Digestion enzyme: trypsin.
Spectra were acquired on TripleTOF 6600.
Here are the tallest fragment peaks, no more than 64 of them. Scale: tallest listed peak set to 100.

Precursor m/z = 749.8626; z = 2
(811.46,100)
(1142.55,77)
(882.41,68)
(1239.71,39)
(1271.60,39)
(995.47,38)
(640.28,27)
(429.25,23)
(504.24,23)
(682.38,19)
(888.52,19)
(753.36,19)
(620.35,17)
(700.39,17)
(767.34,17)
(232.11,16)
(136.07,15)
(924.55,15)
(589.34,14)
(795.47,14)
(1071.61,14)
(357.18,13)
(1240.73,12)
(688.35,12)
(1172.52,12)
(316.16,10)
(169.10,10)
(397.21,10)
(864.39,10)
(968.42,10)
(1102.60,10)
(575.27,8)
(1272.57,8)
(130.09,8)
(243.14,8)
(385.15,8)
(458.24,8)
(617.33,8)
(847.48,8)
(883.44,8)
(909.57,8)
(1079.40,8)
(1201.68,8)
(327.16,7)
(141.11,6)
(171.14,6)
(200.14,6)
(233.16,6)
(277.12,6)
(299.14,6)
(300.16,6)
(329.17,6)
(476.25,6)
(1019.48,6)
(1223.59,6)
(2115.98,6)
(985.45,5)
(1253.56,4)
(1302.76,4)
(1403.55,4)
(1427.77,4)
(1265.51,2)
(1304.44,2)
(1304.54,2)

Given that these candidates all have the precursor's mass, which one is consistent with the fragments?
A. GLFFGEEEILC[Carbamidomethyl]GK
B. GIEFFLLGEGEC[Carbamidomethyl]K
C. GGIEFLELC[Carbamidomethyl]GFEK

GGIEFLELC[Carbamidomethyl]GFEK, labeled C. The b and y ions that match come to 0 for A, 0 for B and 11 for C.

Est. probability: 0.99
Fragment annotation: 1142.55 (y9) | 882.41 (y7) | 1271.60 (y10) | 995.47 (y8) | 640.28 (y5) | 504.24 (b5) | 753.36 (y6) | 589.34 (a6) | 357.18 (b4) | 864.39 (y7-H2O) | 130.09 (y1-NH3) | 617.33 (b6) | 200.14 (a3) | 476.25 (a5) | 1019.48 (b9) | 1223.59 (b11)